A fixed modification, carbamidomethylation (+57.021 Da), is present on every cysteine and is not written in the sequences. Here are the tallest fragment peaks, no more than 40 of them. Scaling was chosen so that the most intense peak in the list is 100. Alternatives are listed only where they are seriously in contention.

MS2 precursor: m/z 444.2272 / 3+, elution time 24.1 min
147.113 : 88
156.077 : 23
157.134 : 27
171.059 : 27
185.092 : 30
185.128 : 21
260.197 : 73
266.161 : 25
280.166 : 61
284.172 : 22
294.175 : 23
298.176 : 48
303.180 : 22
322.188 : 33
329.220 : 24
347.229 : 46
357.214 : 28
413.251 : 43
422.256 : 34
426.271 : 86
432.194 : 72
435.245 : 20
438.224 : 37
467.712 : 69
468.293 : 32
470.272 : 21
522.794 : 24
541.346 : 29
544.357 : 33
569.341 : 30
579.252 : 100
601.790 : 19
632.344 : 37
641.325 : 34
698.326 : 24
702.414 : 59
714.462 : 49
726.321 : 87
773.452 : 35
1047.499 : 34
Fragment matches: 147.113 [y1] | 266.161 [y2-H2O] | 284.172 [y2] | 303.180 [y5++] | 322.188 [int(HAL)] | 432.194 [b6++] | 438.224 [precursor-H2O+++] | 467.712 [b7++] | 468.293 [y4] | 579.252 [b4] | 698.326 [a5] | 726.321 [b5] | 1047.499 [b8]
Peptide call: [+43.0058]-RYSEFHALHK - low

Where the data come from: Species in the dataset: Homo sapiens and Mus musculus. Digestion protease: trypsin. Acquisition: HCD on Orbitrap Fusion Lumos.